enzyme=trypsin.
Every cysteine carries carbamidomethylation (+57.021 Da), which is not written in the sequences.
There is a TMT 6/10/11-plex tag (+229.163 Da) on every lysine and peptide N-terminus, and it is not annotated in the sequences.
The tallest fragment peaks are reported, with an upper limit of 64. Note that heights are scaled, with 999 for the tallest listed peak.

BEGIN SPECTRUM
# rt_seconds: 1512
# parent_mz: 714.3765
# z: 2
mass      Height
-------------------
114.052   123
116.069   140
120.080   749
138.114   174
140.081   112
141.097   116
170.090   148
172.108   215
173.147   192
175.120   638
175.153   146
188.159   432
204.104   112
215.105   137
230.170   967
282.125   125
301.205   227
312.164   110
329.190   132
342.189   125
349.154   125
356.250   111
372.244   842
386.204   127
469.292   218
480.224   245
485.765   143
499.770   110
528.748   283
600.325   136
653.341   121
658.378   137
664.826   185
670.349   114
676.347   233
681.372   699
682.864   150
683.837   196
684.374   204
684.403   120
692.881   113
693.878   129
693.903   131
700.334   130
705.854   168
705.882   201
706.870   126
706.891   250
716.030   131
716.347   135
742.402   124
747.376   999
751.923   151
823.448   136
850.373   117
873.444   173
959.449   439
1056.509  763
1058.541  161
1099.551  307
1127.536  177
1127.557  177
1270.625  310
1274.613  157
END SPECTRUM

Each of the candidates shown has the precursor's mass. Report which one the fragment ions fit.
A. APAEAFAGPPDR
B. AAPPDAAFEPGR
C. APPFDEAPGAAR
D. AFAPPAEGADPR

AAPPDAAFEPGR, listed as B. Match counts for b and y ions: 6 for A, 14 for B, 3 for C and 3 for D.

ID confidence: 0.99
Assignments: 120.080 (immonium F); 175.120 (y1); 230.170 (cleaved tag); 301.205 (b1); 312.164 (y3-17); 329.190 (y3); 372.244 (b2); 469.292 (b3); 480.224 (y9(2+)); 528.748 (y10(2+)); 676.347 (y6); 681.372 (b5); 705.854 (parent-17(2+)); 747.376 (y7); 823.448 (b7); 959.449 (y9); 1056.509 (y10); 1099.551 (b9); 1127.557 (y11)